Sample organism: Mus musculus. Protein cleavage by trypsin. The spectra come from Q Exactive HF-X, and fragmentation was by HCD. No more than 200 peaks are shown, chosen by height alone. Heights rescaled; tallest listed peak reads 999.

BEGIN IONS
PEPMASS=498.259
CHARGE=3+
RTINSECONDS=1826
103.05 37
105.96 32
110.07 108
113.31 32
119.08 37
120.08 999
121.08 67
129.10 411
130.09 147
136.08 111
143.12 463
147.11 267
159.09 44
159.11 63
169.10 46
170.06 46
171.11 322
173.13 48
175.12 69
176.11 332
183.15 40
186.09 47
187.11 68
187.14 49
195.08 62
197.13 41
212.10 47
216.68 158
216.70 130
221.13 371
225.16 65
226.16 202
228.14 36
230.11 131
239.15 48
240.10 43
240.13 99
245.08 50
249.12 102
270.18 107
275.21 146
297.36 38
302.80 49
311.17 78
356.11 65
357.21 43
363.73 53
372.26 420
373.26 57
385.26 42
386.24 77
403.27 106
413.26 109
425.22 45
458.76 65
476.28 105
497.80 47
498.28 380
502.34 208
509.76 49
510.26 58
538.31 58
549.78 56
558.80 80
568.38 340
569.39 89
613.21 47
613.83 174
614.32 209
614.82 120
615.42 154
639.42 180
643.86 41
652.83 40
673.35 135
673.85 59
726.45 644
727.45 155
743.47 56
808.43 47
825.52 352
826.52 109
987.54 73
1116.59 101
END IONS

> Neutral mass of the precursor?
It is 1491.755 Da, since (m/z − 1.00728) × 3 gives that value.

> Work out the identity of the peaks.
147.11	y1 +K
275.21	y2 +K
403.27	y3 +Q
502.34	y4 +V
615.42	y5 +L
743.47	y6 +Q
987.54	y8 +DE
1116.59	y9 +E
558.80	y9(2+)
673.35	y11(2+) +TQ
249.12	b2 +FT
129.10	y1-H2O
130.09	y1-NH3
385.26	y3-H2O
386.24	y3-NH3
726.45	y6-NH3
363.73	y6-NH3(2+)
613.83	y10-H2O(2+)
614.32	y10-NH3(2+)
221.13	a2
212.10	TQ-H2O internal
228.14	VQ internal
230.11	TQ internal
245.08	ED internal
120.08	immonium F
121.08	immonium F+i
614.82	y10-NH3(2+)+i
673.85	y11(2+)+i
727.45	y6-NH3+i

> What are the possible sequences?
FTQEDEQLVQKK (99%)

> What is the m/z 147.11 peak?
m/z 147.11: y1, the last residue (K), charge 1+.

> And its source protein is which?
NFX1-type zinc finger-containing protein 1 (Znfx1, Q8R151), residues 1792 to 1803.